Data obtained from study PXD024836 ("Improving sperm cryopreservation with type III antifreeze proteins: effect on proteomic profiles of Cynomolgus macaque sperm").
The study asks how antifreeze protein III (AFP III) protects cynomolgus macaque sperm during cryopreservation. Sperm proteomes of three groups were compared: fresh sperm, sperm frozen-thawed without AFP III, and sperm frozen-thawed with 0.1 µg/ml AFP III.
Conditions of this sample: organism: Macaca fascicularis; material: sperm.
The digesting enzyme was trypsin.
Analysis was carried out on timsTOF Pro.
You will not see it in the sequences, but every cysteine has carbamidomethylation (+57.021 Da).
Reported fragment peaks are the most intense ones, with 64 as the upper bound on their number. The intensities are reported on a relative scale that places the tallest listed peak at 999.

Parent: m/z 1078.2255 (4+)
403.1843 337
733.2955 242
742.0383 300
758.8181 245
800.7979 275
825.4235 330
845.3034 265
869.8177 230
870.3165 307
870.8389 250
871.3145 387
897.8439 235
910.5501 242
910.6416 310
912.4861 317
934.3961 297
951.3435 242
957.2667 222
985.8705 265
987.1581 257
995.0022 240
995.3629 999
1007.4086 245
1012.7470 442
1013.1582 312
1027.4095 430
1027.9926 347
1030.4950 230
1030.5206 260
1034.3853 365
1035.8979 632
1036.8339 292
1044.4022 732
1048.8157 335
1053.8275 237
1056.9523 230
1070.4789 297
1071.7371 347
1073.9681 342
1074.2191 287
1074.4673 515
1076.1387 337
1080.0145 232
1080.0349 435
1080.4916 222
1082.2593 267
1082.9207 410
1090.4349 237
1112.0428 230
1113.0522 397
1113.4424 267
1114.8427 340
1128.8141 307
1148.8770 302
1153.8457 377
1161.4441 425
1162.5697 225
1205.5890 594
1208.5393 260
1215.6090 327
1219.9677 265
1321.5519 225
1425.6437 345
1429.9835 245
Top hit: VGDTEGEYHTASSEN(deam)CYSVYADQVNIDYLMNRPQNLR (speculative, 15%); else VGDTEGEYHTASSENCYSVYADQVNIDYLMNRPQNLR at M+1 (speculative, 15%)
Either deamidation, or the instrument picked a heavier isotope.
Peak assignments (first sequence): y16++ (995.0022), y17++ (1030.5206), y18++ (1112.0428), y27+++ (1074.4673), y29+++ (1153.8457), b16++ (869.8177), b17++ (951.3435), b19++ (1044.4022), b21++ (1161.4441), b18-H2O++ (985.8705), b19-NH3++ (1035.8979), prec-NH3++++ (1073.9681), b16++ 13C (870.3165), prec-NH3++++ 13C (1074.2191)